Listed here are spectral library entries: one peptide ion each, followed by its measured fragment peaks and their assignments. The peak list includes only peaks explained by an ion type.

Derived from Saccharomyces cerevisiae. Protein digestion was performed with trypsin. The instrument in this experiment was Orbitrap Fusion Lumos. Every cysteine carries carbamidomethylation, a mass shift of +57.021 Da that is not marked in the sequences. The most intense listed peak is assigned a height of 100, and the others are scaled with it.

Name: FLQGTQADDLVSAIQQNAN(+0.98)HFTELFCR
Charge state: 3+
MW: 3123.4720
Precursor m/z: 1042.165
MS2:
[175.119,15] <y1>
[233.165,82] <a2>
[242.150,19] <int LQ>
[261.160,35] <b2>
[269.124,18] <int QGT-18>
[287.135,13] <int QGT>
[335.150,19] <y2>
[389.219,33] <b3>
[482.218,26] <y3>
[529.277,12] <b5-18>
[547.288,11] <b5>
[555.264,9] <y8(2+)>
[595.302,31] <y4>
[612.777,10] <y9(2+)>
[705.318,10] <y11(2+)>
[724.345,17] <y5>
[760.837,9] <y12-17(2+)>
[824.371,11] <y13-18(2+)>
[824.865,24] <y13-17(2+)>
[825.393,32] <y6>
[833.376,18] <y13(2+)>
[889.918,19] <y14(2+)>
[925.437,17] <y15(2+)>
[955.447,12] <y25(3+)>
[955.782,25] <y25(3+)+i>
[959.947,9] <y16-18(2+)>
[960.444,14] <y16-17(2+)>
[968.953,70] <y16(2+)>
[972.461,66] <y7>
[1009.978,11] <y17-17(2+)>
[1018.487,33] <y17(2+)>
[1036.495,17] <prec-17(3+)>
[1075.029,22] <y18(2+)>
[1109.520,100] <y8>
[1132.542,21] <y19(2+)>
[1181.551,12] <y20-17(2+)>
[1190.055,41] <y20(2+)>
[1217.066,14] <y21-17(2+)>
[1224.547,88] <y9>
[1280.598,9] <y22-18(2+)>
[1281.093,27] <y22-17(2+)>
[1289.603,19] <y22(2+)>
[1295.584,37] <y10>
[1340.127,15] <y23(2+)>
[1359.633,14] <y24-18(2+)>
[1360.131,31] <y24-17(2+)>
[1368.638,57] <y24(2+)>
[1409.627,41] <y11>
[1424.157,21] <y25-17(2+)>
[1520.663,12] <y12-17>
[1537.685,34] <y12>
[1648.722,18] <y13-17>
[1665.743,34] <y13>
[1778.827,16] <y14>
[1936.896,25] <y16>
Posterior probability: 99%

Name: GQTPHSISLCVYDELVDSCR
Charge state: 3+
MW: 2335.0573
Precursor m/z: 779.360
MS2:
[173.128,8] <int SI-28>
[175.119,27] <y1>
[186.087,8] <b2>
[201.123,7] <int SI>
[215.139,10] <int EL-28>
[232.111,10] <int CV-28>
[235.119,8] <int PH>
[243.134,15] <int EL>
[245.077,14] <int DE>
[260.106,11] <int CV>
[279.097,13] <int YD>
[358.161,7] <int DEL>
[408.140,13] <int YDE>
[422.182,67] <y3>
[537.208,81] <y4>
[541.258,11] <b10(2+)>
[636.277,100] <y5>
[721.362,18] <b7>
[749.361,61] <y6>
[790.383,11] <b8-18>
[808.394,10] <b8>
[860.392,14] <y7-18>
[878.403,45] <y7>
[903.468,15] <b9-18>
[921.478,19] <b9>
[993.430,69] <y8>
[1081.509,37] <b10>
[1156.493,67] <y9>
[1180.577,33] <b11>
[1255.560,17] <y10>
[1343.643,6] <b12>
Posterior probability: 99%